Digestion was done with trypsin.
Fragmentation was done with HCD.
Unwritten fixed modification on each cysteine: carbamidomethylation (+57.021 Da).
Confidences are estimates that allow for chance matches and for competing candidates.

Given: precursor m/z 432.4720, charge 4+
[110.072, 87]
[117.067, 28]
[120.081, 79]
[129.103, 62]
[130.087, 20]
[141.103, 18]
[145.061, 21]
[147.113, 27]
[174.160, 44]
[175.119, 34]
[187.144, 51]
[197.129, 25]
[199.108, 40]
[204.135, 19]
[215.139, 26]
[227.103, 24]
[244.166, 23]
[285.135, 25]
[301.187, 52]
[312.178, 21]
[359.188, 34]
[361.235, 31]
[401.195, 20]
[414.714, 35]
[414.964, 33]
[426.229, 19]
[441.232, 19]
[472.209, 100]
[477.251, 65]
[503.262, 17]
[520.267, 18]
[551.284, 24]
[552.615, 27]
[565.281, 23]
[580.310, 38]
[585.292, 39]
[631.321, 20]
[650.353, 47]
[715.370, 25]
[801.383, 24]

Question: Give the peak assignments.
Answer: y1 at 147.113, y2 at 204.135, y3 at 301.187, y12++ at 715.370, y12+++ at 477.251, y13+++ at 520.267, y14+++ at 552.615, y14++++ at 414.714, y1-H2O at 129.103, y1-NH3 at 130.087, b6-NH3 at 631.321, a2 at 141.103, immonium H at 110.072, immonium F at 120.081, y14++++ M+1 at 414.964

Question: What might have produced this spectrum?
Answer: APEPRPEFHVHEPGK
Confidence: 0.99